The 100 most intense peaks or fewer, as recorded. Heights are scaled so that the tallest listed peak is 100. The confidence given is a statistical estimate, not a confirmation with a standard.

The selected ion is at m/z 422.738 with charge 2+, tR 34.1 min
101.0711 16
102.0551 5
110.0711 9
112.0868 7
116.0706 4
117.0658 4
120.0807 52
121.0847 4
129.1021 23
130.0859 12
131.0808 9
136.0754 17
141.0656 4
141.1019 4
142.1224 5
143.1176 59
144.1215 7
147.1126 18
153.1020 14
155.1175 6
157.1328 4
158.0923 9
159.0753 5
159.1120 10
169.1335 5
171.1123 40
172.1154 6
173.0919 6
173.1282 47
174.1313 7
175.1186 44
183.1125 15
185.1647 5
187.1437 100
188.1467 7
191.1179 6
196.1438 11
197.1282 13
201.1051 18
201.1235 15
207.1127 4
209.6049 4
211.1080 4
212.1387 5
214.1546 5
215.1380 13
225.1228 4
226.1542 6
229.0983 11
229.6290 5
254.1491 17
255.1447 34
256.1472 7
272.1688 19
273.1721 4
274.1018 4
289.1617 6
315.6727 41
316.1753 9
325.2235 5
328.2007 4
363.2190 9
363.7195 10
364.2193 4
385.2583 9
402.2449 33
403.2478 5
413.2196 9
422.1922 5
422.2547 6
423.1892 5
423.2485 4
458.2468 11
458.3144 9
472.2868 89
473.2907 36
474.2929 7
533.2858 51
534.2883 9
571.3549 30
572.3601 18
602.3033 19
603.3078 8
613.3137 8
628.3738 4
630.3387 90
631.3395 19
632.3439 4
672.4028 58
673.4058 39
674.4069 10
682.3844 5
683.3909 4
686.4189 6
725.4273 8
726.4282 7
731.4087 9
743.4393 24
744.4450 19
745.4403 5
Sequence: TLPMINR
How sure: 0.95
Alternatives: nothing close
Modifications: none
Monoisotopic mass: 843.4637 Da
Protein match: Acyl-CoA dehydrogenase family member 11 (Acad11, Q80XL6)
Location: 265-271
Precursor neutral mass: 843.461 Da
Order taken from the database: T1-L2
Fragment matches:
187.1437: a2+
630.3387: y5+
533.2858: y4+
175.1186: y1+
315.6727: y5++
402.2449: y3+
631.3395: y5+ isotope
215.1380: b2+
197.1282: b2-H2O+
534.2883: y4+ isotope
316.1753: y5++ isotope
158.0923: y1-NH3+
613.3137: y5-NH3+
112.0868: imm R-NH3
188.1467: a2+ isotope
289.1617: y2+
403.2478: y3+ isotope
632.3439: y5+ 2nd isotope
Probable second peptide in the scan: VATVSLPR, charge 2, m/z 421.76; its peaks: b2+ 171.1123, y2+ 272.1688, y3+ 385.2583, y4+ 472.2868, y5+ 571.3549, y6+ 672.4028, y7+ 743.4393

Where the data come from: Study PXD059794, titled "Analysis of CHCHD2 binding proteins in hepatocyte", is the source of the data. The sample analysed here came from Mus musculus. Conditions of this sample: material: primary hepatocytes; genotype: overexpression of human CHCHD2 (adenovirus); extract: co-immunoprecipitation eluate. The protease here was trypsin. Instrument for these spectra: Q Exactive HF.